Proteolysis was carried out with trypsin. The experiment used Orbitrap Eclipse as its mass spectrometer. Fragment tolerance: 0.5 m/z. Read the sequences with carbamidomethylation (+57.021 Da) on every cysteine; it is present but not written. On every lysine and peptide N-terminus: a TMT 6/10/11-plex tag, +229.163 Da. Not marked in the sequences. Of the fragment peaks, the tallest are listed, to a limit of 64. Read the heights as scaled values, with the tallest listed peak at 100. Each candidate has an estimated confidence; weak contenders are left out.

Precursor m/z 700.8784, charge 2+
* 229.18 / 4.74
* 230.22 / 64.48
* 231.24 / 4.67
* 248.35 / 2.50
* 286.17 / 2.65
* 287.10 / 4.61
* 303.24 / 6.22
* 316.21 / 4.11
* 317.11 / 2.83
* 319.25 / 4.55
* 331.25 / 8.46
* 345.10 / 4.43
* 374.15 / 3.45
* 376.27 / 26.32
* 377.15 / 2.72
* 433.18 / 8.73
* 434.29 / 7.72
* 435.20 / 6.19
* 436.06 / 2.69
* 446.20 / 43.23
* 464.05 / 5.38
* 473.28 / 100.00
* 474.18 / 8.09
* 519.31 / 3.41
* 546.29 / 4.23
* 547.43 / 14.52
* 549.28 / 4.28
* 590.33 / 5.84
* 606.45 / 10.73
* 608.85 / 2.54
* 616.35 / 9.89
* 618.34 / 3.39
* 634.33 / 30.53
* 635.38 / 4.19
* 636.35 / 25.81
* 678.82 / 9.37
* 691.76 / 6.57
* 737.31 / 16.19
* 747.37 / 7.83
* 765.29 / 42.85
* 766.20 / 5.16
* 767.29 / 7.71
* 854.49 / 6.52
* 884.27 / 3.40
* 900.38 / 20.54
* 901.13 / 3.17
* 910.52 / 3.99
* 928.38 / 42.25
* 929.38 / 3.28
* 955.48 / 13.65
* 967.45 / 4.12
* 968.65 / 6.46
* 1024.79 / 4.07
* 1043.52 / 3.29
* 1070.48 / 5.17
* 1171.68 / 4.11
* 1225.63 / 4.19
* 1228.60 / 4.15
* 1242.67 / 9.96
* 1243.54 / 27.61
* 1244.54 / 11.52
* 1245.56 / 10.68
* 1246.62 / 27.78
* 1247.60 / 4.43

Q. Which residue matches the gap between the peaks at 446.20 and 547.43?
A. The gap amounts to 101.23; the matching residue is threonine (T) at residue mass 101.05.

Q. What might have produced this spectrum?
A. TDTSMYPK - high, 99%

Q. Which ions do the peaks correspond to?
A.
y1: 376.27
y2: 473.28
y3: 636.35
y5: 854.49
y6: 955.48
y7: 1070.48
b1: 331.25
b2: 446.20
b3: 547.43
b4: 634.33
b5: 765.29
b6: 928.38
y3-H2O: 618.34
b4-H2O: 616.35
b5-H2O: 747.37
b6-H2O: 910.52
a1: 303.24
a3: 519.31
a5: 737.31
a6: 900.38
y1 iso1: 377.15
y2 iso1: 474.18
b4 iso1: 635.38
b5 iso1: 766.20
b6 iso1: 929.38